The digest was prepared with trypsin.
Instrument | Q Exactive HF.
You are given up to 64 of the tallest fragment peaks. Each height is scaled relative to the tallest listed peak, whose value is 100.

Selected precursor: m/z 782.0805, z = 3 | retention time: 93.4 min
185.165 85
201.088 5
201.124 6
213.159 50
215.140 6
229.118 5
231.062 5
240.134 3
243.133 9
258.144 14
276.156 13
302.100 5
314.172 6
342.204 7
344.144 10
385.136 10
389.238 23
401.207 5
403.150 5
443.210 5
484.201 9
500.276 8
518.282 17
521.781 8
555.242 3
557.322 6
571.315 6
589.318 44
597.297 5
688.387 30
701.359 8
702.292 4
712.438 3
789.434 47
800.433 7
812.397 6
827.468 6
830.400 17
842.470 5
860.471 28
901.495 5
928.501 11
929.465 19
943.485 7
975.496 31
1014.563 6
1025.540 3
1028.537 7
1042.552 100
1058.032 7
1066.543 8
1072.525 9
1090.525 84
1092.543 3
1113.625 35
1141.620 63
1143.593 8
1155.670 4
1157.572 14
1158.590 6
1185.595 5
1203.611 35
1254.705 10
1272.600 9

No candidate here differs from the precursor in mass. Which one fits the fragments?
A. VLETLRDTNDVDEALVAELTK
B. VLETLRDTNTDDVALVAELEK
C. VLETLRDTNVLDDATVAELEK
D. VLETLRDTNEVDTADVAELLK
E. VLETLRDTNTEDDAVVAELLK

C. The number of matched b and y ions is 9 for A, 14 for B, 21 for C, 8 for D and 9 for E.

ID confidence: very strong, 99%
Labelled peaks:
- y2, 276.156
- y3, 389.238
- y4, 518.282
- y5, 589.318
- y6, 688.387
- y7, 789.434
- y8, 860.471
- y9, 975.496
- y10, 1090.525
- y11, 1203.611
- y19^2+, 1066.543
- b2, 213.159
- b3, 342.204
- b6, 712.438
- b7, 827.468
- b8, 928.501
- b9, 1042.552
- b9^2+, 521.781
- b10, 1141.620
- b10^2+, 571.315
- b11, 1254.705
- y2-18, 258.144
- y4-18, 500.276
- y10-18, 1072.525
- y11-18, 1185.595
- y19-17^2+, 1058.032
- a2, 185.165
- a9, 1014.563
- a10, 1113.625
- int. AE, 201.088
- int. TV, 201.124
- int. TL, 215.140
- int. LD, 229.118
- int. DD, 231.062
- int. LE, 243.133
- int. DDA, 302.100
- int. AEL, 314.172
- int. LDD, 344.144